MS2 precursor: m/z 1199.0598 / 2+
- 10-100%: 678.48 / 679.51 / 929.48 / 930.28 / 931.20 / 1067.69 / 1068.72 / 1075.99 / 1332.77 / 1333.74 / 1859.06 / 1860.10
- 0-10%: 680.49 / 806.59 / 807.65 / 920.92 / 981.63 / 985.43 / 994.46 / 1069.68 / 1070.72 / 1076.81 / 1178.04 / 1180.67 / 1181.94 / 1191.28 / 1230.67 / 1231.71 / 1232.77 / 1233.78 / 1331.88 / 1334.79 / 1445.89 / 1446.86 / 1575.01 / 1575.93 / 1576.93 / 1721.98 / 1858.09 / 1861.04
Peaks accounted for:
  678.48 y6
  1068.72 b18²⁺
  1067.69 y9
  1331.88 y11
  1230.67 y10
Sequence: TFYEPGEEITYSC(+71.04)KPGYVSR - 0.40 / anything else - 0.60
Observed mass: 2396.105 Da

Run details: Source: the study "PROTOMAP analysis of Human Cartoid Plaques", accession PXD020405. Source species: Homo sapiens. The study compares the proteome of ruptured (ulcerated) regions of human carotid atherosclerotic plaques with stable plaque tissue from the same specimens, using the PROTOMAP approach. Experimental condition: material: carotid atherosclerotic plaque tissue; clinical group: carotid atherosclerosis; method: SDS-PAGE in-gel tryptic digest, label-free LC-MS/MS; fraction: gel band 10. Proteins were cut into peptides with trypsin. The method of fragmentation was CID. Low-resolution MS/MS; allow 0.5 m/z on fragment masses.